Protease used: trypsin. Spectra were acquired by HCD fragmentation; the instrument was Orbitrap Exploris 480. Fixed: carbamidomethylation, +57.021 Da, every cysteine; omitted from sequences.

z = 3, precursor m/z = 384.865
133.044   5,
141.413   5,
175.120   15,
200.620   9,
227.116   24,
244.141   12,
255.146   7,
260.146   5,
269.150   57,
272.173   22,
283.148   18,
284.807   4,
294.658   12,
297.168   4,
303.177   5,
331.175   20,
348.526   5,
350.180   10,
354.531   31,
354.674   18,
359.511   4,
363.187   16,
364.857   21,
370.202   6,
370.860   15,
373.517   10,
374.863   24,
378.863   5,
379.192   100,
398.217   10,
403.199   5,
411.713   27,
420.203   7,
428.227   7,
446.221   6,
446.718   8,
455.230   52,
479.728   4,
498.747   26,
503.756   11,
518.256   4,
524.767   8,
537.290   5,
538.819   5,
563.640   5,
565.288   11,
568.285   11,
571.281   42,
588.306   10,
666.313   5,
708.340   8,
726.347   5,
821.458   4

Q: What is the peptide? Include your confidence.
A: SRSPHCRPR - 0.99

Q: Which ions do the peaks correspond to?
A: 133.044 imm. C(cam), 175.120 y1+, 227.116 b2-NH3+, 244.141 b2+, 255.146 y2-NH3+, 272.173 y2+, 283.148 b5++, 294.658 y4++, 303.177 a3+, 331.175 b3+, 354.674 y5-NH3++, 363.187 y5++, 378.863 precursor-H2O+++, 379.192 precursor-NH3+++, 403.199 y6-NH3++, 411.713 y6++, 428.227 b4+, 446.221 y7-H2O++, 446.718 y7-NH3++, 455.230 y7++, 524.767 y8-NH3++, 537.290 a5+, 565.288 b5+, 571.281 y4-NH3+, 588.306 y4+, 708.340 y5-NH3+

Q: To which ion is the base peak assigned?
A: For m/z 379.192, the assignment is precursor-NH3+++: the whole peptide after loss of ammonia.

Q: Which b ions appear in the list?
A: b2, b3, b4 and b5.

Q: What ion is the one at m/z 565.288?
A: It is b5+ at m/z 565.288: the first 5 residues (SRSPH), charge 1+.